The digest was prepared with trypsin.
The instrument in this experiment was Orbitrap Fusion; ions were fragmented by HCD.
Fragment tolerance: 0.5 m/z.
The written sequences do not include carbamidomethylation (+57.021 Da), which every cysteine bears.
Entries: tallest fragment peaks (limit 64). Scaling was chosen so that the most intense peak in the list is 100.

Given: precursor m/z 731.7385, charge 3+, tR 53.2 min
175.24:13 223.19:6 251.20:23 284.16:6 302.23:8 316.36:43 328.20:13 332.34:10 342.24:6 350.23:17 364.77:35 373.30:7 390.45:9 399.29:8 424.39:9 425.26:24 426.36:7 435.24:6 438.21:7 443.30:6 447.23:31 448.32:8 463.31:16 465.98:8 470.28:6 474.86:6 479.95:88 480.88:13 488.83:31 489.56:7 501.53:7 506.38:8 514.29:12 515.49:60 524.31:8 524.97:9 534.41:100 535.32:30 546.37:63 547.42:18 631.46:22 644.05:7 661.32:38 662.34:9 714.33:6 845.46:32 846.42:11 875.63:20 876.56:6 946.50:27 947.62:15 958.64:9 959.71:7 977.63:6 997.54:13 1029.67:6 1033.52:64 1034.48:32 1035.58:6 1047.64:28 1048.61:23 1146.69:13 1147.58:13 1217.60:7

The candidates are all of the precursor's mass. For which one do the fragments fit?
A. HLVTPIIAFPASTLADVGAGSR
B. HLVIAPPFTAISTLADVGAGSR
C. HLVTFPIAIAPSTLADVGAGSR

Option B: HLVIAPPFTAISTLADVGAGSR.

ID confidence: 0.99
Matched peaks: 175.24 = y1+, 223.19 = a2+, 251.20 = b2+, 302.23 = y3-NH3+, 316.36 = b6++, 350.23 = b3+, 364.77 = b7++, 438.21 = b8++, 447.23 = y5+, 448.32 = y5+ iso1, 463.31 = b4+, 488.83 = b9++, 506.38 = a5+, 524.31 = b10++, 534.41 = b5+, 535.32 = b5+ iso1, 546.37 = y6+, 547.42 = y6+ iso1, 631.46 = b6+, 661.32 = y7+, 662.34 = y7+ iso1, 714.33 = y8-H2O+, 845.46 = y9+, 846.42 = y9+ iso1, 875.63 = b8+, 876.56 = b8+ iso1, 946.50 = y10+, 947.62 = y10+ iso1, 958.64 = b9-H2O+, 959.71 = b9-H2O+ iso1, 1029.67 = b10-H2O+, 1033.52 = y11+, 1034.48 = y11+ iso1, 1047.64 = b10+, 1048.61 = b10+ iso1, 1146.69 = y12+, 1217.60 = y13+